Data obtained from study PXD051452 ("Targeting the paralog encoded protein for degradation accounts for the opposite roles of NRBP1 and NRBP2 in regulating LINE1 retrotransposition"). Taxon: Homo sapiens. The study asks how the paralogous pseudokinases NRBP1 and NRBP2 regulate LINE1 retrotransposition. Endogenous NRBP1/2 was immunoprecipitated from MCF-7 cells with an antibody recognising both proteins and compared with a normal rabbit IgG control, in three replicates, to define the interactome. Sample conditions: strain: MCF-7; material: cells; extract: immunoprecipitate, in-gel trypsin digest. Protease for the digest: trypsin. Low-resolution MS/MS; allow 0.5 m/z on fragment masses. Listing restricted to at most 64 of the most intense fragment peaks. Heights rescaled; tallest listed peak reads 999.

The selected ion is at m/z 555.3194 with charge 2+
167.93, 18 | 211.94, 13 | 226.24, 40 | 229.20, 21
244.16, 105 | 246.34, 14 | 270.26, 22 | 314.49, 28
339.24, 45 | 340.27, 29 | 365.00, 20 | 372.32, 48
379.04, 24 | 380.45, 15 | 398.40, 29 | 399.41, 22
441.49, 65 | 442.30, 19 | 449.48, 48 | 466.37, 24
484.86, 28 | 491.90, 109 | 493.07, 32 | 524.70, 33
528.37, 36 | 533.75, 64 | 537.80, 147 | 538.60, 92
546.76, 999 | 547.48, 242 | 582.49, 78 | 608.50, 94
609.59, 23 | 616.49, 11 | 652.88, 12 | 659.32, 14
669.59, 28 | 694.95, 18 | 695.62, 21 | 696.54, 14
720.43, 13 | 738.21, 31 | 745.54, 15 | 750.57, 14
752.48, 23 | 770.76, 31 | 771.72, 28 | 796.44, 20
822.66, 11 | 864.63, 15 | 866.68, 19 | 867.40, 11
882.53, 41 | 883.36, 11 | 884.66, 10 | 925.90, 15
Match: (+26.02)-QGQTSPIKPK (90%)
Modified residues: an acetaldehyde adduct on the N-terminus
Precursor error: +0.2 ppm
Cleavages seen: 5 of 9
Protein: Protein TANC2 (TANC2, Q9HCD6)
Protein positions: 1973-1982
Neutral mass: 1108.624 Da
Order not shown by the fragments: Q1-Q3, P6-I7, P9-K10
Fragment matches: [(226.24, "y2-H2O"), (244.16, "y2"), (372.32, "y3"), (528.37, "b5"), (546.76, "parent-H2O++"), (582.49, "y5"), (608.50, "b6-NH3"), (609.59, "b6-NH3 M+1"), (669.59, "y6"), (752.48, "y7-H2O"), (770.76, "y7")]